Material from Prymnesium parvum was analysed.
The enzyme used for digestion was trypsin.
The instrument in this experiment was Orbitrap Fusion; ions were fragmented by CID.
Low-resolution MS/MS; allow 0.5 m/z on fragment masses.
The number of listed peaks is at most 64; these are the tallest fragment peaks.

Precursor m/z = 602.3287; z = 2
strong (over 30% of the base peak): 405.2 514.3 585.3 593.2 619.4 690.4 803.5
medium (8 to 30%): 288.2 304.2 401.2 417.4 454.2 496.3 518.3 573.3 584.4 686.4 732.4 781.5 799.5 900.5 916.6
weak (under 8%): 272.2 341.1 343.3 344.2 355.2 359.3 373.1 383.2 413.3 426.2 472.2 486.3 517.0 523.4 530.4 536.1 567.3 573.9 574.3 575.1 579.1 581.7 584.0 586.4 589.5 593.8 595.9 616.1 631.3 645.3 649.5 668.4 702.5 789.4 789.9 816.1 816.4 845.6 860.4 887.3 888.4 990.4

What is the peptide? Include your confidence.
SAEILATLTER
Confidence in the match: high, 99%

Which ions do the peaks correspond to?
parent-H2O++ at 593.2, y6 at 690.4, y5 at 619.4, y3 at 405.2, y7 at 803.5, b6 at 585.3, b5 at 514.3, b4 at 401.2, b8-H2O at 781.5, y4 at 518.3, y2 at 304.2, b7 at 686.4, b9 at 900.5, b8 at 799.5, b3 at 288.2, b5-H2O at 496.3, y8 at 916.6, a5 at 486.3, b6-H2O at 567.3, b4-H2O at 383.2, b6 isotope at 586.4, b7-H2O at 668.4

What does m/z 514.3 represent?
m/z 514.3 is b5: the first 5 residues (SAEIL), charge 1+.

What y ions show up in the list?
y2, y3, y4, y5, y6, y7 and y8.